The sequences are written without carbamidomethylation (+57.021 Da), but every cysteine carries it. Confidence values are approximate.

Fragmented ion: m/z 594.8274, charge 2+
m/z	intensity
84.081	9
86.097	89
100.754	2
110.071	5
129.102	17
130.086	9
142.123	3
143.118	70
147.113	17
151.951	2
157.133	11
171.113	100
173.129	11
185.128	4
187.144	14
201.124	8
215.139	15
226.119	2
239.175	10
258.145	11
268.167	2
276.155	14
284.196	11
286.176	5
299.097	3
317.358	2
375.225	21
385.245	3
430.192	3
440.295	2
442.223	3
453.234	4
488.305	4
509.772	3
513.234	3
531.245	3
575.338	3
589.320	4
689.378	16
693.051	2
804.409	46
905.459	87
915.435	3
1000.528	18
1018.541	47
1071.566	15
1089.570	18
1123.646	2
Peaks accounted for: 171.11 b2, 86.10 imm(L/I), 905.46 y8, 143.12 a2, 1018.54 y9, 804.41 y7, 375.23 y3, 1089.57 y10, 1000.53 y9-H2O, 129.10 y1-H2O, 147.11 y1, 689.38 y6, 1071.57 y10-H2O, 215.14 internal LT, 187.14 internal LT-CO, 276.16 y2, 258.15 y2-H2O, 157.13 internal AL-CO, 284.20 b3, 173.13 internal SI-CO, 84.08 imm(K-NH3), 130.09 y1-NH3, 201.12 internal SI, 286.18 internal ALT, 185.13 internal AL, 488.31 y4, 453.23 y8++, 509.77 y9++, 575.34 y5, 430.19 internal DNSI, 385.25 b4, 268.17 internal ALT-H2O
Rank 1: VALTDNSIVEK (99%)
PTMs: none
Share of listed intensity explained: 93%
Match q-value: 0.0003
Protein's organism: Nematostella vectensis

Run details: The biological source of the sample is Nematostella vectensis. enzyme=trypsin. What were the spectra measured on? Q Exactive. The software merged each recognised isotope cluster into one peak at charge 1.